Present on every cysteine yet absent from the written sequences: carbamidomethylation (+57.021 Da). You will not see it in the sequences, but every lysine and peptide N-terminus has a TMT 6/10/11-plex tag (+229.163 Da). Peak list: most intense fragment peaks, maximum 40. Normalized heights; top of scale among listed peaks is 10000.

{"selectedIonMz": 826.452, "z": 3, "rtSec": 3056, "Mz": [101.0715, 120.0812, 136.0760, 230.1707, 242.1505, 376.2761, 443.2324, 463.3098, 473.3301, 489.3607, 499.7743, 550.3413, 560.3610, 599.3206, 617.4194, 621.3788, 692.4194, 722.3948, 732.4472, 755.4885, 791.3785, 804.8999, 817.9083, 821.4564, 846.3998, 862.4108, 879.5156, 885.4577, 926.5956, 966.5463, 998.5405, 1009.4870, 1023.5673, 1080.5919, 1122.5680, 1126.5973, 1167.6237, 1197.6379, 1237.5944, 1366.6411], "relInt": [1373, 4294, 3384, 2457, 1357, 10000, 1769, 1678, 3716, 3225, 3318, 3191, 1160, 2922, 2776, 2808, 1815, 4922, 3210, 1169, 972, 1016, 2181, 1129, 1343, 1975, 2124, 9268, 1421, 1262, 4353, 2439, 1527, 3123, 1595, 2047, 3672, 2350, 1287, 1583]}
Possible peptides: {"YSLEYIQALSGGSFDQIK": "near certain, 99%"}
PTMs: only the fixed ones; Calculated monoisotopic mass: 2476.3255 Da; Intensity explained: 62%; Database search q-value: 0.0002; Protein match: Uroporphyrinogen III synthase (Uros, Q5XIF2); Protein positions: 211-228
Peak annotations: 376.2761 -> y1, 489.3607 -> y2, 617.4194 -> y3, 732.4472 -> y4, 879.5156 -> y5, 966.5463 -> y6, 1023.5673 -> y7, 1080.5919 -> y8, 1167.6237 -> y9, 722.3948 -> b4, 885.4577 -> b5, 998.5405 -> b6, 1126.5973 -> b7, 1197.6379 -> b8, 242.1505 -> internal IQ, 101.0715 -> immonium Q, 120.0812 -> immonium F, 136.0760 -> immonium Y, 230.1707 -> whole tag

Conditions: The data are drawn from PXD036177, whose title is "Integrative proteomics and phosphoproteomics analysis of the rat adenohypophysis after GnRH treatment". The sample originates from Rattus norvegicus. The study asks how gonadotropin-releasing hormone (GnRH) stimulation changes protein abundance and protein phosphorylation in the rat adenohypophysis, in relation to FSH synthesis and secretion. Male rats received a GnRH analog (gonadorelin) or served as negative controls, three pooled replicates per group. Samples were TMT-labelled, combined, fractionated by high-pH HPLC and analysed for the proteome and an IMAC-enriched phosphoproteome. Experimental condition: material: adenohypophysis; multiplexed conditions: negative control and GnRH (gonadorelin) treated. Peptides were generated by digestion with trypsin. Peptides were fragmented with HCD and the spectra were recorded on Q Exactive HF.